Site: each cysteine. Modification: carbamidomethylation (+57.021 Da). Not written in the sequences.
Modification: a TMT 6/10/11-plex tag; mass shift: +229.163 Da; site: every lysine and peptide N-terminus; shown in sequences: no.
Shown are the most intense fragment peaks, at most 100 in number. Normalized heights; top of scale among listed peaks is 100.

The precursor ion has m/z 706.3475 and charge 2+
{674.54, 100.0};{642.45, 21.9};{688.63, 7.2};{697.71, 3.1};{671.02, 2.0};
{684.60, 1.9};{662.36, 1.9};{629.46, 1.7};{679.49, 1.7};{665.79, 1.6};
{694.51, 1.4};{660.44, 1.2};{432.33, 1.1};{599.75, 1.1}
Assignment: M(ox)M(ox)QAQEAVSR
How sure: 0.60
Could also be: something else (0.40)
Precursor neutral mass: 1410.680 Da
What each peak is: -

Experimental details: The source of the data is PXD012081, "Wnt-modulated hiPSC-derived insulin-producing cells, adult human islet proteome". This one is from Homo sapiens. Recorded for this sample: run type: fraction series; material: hiPSC-derived pancreatic endocrine cells and adult pancreatic islets (mixed in TMT pool); extract: basic pH reversed-phase peptide fraction. Digestion: trypsin. Acquisition details: instrument Orbitrap Fusion, fragmentation CID. Expect fragment mass errors of up to 0.5 m/z.